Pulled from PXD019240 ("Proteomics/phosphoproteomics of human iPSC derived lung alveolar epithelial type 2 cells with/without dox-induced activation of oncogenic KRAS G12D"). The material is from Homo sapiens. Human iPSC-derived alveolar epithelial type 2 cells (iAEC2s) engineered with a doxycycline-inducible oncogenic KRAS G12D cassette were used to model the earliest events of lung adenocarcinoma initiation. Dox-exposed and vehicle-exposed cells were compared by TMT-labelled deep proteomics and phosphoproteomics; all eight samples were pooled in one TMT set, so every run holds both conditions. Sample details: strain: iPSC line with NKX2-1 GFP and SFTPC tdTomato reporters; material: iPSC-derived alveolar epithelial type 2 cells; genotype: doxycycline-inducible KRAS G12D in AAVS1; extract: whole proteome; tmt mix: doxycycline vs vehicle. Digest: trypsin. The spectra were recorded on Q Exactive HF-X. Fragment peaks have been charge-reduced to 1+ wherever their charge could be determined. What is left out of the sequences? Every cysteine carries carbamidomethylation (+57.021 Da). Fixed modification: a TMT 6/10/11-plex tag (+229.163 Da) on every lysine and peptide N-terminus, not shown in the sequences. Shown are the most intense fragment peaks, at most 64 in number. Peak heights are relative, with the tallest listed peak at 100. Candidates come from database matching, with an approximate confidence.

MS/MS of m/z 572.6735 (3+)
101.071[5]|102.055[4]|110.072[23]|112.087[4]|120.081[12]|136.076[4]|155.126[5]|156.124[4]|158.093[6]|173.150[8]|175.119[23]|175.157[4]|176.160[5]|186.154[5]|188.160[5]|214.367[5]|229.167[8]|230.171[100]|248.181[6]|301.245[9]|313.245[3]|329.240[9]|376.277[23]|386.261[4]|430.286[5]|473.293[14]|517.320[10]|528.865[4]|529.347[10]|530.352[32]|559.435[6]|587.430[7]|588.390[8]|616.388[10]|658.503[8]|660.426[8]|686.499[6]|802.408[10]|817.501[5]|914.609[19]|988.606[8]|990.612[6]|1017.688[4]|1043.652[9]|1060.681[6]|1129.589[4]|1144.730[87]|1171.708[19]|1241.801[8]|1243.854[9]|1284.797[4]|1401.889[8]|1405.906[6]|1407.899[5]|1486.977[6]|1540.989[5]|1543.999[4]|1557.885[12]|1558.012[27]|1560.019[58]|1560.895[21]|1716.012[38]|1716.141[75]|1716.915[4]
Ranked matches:
1) KVLDEQIQER | high, 90%
Formula: C69[13C]8H132N18[15N]2O23 | Theoretical neutral mass: 1714.9983 Da | Precursor error: +0.2 ppm | Intensity explained: 31% | From protein: Centrosomal protein of 57 kDa (CEP57, Q86XR8) | Protein positions: 106-115 | Observed mass: 1714.999 Da | Order taken from the database: L3-D4, Q8-E9
Labelled peaks: imm Q (101.071); imm E (102.055); imm R-NH3 (112.087); y1-NH3 (158.093); y1 (175.119); intact tag (230.171); a1 (559.435); b1 (587.430); a2 (658.503); b2 (686.499); y6 (802.408); b4 (914.609); b5 (1043.652); y9 (1129.589); b6 (1171.708); b7 (1284.797); precursor (1716.012)